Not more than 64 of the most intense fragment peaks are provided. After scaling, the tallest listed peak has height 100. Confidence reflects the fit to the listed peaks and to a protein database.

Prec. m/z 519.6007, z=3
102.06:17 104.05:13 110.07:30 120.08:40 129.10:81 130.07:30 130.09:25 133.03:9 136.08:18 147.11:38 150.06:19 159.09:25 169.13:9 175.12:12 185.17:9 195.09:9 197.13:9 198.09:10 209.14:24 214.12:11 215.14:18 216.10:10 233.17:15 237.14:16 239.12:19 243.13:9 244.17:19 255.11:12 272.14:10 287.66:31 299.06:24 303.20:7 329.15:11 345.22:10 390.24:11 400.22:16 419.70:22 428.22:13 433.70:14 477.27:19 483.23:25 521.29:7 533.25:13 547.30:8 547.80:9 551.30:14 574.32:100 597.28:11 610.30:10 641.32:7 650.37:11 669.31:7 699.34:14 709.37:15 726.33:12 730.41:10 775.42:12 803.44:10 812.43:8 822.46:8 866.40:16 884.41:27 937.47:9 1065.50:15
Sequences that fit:
- DRPNWGTGVPSSGVK | near certain
PTMs: none
Theoretical neutral mass: 1555.7743 Da
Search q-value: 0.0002
Source protein: Tfs1p (TFS1, Q5A1M1)
Location: 220-234
Species: Candida albicans
Measured neutral mass: 1555.780 Da
Residues whose order the peaks leave open: D1-R2, P3-N4, G13-V14
Annotated peaks:
mz,ion
574.32,y6
129.10,y1-H2O
147.11,y1
287.66,y6^2+
884.41,b8
159.09,imm W
483.23,b4
130.09,y1-NH3
477.27,y5
866.40,b8-H2O
433.70,b8-H2O^2+
428.22,PSSGV internal
255.11,b2-NH3
726.33,b6
390.24,y4
329.15,PSSG internal
216.10,GTG internal
198.09,GTG-H2O internal
272.14,b2
730.41,y8
669.31,b5
641.32,a5
303.20,y3

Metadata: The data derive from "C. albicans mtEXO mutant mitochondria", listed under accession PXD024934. Species of origin: Candida albicans. Sample conditions: material: isolated mitochondria; extract: FASP trypsin digest. Cleaved with trypsin. Spectra were acquired by HCD fragmentation; the instrument was LTQ Orbitrap Elite.